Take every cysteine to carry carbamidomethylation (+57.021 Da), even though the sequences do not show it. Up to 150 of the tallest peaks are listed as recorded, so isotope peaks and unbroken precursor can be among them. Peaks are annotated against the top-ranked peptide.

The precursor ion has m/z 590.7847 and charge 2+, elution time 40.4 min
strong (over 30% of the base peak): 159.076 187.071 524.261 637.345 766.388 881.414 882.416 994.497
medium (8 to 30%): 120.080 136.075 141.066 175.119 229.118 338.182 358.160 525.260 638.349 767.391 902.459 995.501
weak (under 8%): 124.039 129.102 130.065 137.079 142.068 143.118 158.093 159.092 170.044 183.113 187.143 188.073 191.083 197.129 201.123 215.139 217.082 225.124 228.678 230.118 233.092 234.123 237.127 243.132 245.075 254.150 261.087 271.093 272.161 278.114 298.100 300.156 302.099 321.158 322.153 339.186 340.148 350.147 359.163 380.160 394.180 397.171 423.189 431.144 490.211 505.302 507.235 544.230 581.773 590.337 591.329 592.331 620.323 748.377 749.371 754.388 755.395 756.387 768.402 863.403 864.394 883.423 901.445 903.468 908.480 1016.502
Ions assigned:
- y1, 175.12
- y2, 338.18
- y3, 524.26
- y4, 637.35
- y5, 766.39
- y6, 881.41
- y7, 994.50
- b2, 187.07
- b3, 300.16
- b5, 544.23
- y1-NH3, 158.09
- y2-NH3, 321.16
- y3-NH3, 507.24
- y4-NH3, 620.32
- y5-H2O, 748.38
- y6-H2O, 863.40
- y6-NH3, 864.39
- b4-H2O, 397.17
- a2, 159.08
- a3, 272.16
- precursor-H2O²⁺, 581.77
- internal LD-CO, 201.12
- internal EL-CO, 215.14
- internal DE-CO, 217.08
- internal EL-H2O, 225.12
- internal LD, 229.12
- internal EL, 243.13
- internal DE, 245.08
- internal WY-CO, 322.15
- internal ELD-H2O, 340.15
- internal WY, 350.15
- internal ELD, 358.16
- immonium Y, 136.08
- immonium W, 159.09
- immonium Y iso1, 137.08
- b2 iso1, 188.07
- y2 iso1, 339.19
- internal ELD iso1, 359.16
- y3 iso1, 525.26
- y4 iso1, 638.35
- y5 iso1, 767.39
- y6 iso1, 882.42
- y6 iso2, 883.42
- y7 iso1, 995.50
Proposed peptide: GELDELWYR
Confidence: confident
Alternatives: nothing close
PTMs: none | Formula: C54H77N13O17 | Error: -1.0 ppm | Matched intensity: 81% | Backbone bonds with an ion: 7 of 8 | Observed mass: 1179.555 Da | Stretches of unproven order: G1-E2

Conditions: The digest was prepared with trypsin. MS/MS on Q Exactive HF, fragmentation by HCD.